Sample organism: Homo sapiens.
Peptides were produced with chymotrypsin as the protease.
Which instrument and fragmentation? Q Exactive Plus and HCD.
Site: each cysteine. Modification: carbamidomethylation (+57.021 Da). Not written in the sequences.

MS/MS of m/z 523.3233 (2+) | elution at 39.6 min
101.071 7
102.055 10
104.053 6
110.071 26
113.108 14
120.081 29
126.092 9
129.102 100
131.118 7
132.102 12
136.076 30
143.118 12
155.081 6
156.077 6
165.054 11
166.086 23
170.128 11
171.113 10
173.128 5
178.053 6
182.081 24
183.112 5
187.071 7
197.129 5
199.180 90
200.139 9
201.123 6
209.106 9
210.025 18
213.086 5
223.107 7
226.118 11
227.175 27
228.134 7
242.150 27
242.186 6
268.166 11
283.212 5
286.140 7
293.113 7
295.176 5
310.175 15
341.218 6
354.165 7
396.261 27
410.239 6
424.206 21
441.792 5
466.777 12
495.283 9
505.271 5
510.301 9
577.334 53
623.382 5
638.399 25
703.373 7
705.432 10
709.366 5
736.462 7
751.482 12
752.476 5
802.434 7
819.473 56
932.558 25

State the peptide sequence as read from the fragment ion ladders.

The precursor appears at m/z 523.3233 with charge 2+; its neutral mass is 1044.632 Da.

Take water plus a proton (19.018) as the start and read the y series from the C-terminus:
y1 182.081: +163.063 = Y
y2 310.175: +128.094 = K
y ion 577.334: +267.159 = residues not identified by this step
y ion 705.432: +128.098 = K
y ion 819.473: +114.041 = N
y ion 932.558: +113.085 = L/I
What remains between the final y ion and the whole peptide (MH+)? 113.08 = L/I

b-ion series, N-terminus onward, starting at 1.007 (a proton):
b2 227.175: +226.168 = tentatively L/I + L/I
b3 341.218: +114.043 = N
b ion 623.382: +282.164 = residues not identified by this step
b ion 736.462: +113.080 = L/I
From the final b ion to the full peptide (MH+, water subtracted): 291.17 = a gap, perhaps K + Y

Joining the ladders at b 623.382 and y 577.334: 154.07 = a gap, perhaps G + P

Reading, N- to C-terminus: LLNK[154.07 Da]LKY (unresolved stretches are given as masses). Read L as L or I.

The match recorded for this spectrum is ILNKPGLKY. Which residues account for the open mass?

Gap 154.07 -> PG (154.074)
The whole peptide comes to 1044.633 Da, against 1044.632 measured.

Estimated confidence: 0.98
Peak annotations: imm(Y) at 136.08, y1+ at 182.08, a2+ at 199.18, b2+ at 227.18, internal-PGL at 268.17, y2+ at 310.18, b3+ at 341.22, internal-KPGL at 396.26, y7++ at 410.24, y8++ at 466.78, y5+ at 577.33, b6+ at 623.38, y6+ at 705.43, b7+ at 736.46, y7+ at 819.47, y8+ at 932.56